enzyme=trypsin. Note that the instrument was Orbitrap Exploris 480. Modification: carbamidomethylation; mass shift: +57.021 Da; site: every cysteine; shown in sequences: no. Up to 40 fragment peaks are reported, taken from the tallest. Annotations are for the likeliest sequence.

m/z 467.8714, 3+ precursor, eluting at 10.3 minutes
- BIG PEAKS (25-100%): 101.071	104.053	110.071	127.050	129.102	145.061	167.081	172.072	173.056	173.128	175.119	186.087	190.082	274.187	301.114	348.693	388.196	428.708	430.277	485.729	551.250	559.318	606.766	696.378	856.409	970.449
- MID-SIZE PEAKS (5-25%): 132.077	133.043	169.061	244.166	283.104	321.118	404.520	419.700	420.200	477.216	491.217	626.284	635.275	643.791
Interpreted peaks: [(101.071, "immonium Q"), (104.053, "immonium M"), (110.071, "immonium H"), (133.043, "immonium C(cam)"), (145.061, "a2"), (173.056, "b2"), (175.119, "y1"), (186.087, "internal GQ"), (274.187, "y2"), (283.104, "b3-H2O"), (301.114, "b3"), (348.693, "y6²⁺"), (419.700, "y7-H2O²⁺"), (428.708, "y7²⁺"), (430.277, "y4"), (477.216, "y8-NH3²⁺"), (485.729, "y8²⁺"), (551.250, "y9²⁺"), (559.318, "y5"), (606.766, "y10-NH3²⁺"), (635.275, "y11-NH3²⁺"), (643.791, "y11²⁺"), (696.378, "y6"), (856.409, "y7"), (970.449, "y8")]
Ranked matches:
#1 N(deam)GQMNCHEGVVR: firm
PTMs: deamidation on N1
Molecular formula: C54H88N20O20S2
Mass error: -0.1 ppm
Bond coverage: 10 of 11
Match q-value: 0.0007
Precursor neutral mass: 1400.592 Da
Residues the ladder does not order: G9-V10